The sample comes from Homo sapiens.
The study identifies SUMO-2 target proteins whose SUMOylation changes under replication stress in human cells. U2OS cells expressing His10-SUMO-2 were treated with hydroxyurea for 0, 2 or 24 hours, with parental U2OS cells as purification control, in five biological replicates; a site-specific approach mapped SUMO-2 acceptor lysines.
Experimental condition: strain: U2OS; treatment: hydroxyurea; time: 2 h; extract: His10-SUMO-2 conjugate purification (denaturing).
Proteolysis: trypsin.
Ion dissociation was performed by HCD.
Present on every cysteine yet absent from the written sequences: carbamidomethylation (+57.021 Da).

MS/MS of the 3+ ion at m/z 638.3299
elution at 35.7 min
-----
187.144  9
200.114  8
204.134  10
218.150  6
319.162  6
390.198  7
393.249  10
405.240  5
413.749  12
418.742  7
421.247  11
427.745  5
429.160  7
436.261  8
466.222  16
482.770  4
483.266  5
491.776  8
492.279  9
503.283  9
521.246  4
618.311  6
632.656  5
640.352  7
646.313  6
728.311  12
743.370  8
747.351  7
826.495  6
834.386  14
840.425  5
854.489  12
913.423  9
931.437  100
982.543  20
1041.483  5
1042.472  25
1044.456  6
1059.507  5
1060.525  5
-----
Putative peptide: (+43.01)-RKPSQTLQPSEDLADGK
P(correct): 0.99
Other possibilities: none
Mods: carbamylation on the N-terminus | Precursor mass error: +1.5 ppm | Bonds covered: 11 of 16 | Organism: Homo sapiens | Neutral mass: 1911.968 Da | Residues whose order the peaks leave open: K2-Q5, T6-L7, G16-K17
Interpreted peaks: 204.134 = y2 | 319.162 = y3 | 390.198 = y4 | 503.283 = y5 | 618.311 = y6 | 747.351 = y7 | 834.386 = y8 | 931.437 = y9 | 466.222 = y9^2 | 200.114 = b1 | 640.352 = b5 | 854.489 = b7 | 427.745 = b7^2 | 982.543 = b8 | 491.776 = b8^2 | 913.423 = y9-18 | 1041.483 = y10-18 | 1042.472 = y10-17 | 521.246 = y10-18^2 | 418.742 = b7-18^2 | 482.770 = b8-18^2 | 483.266 = b8-17^2 | 826.495 = a7 | 632.656 = p-17^3 | 429.160 = internal PSED | 492.279 = b8^2 13C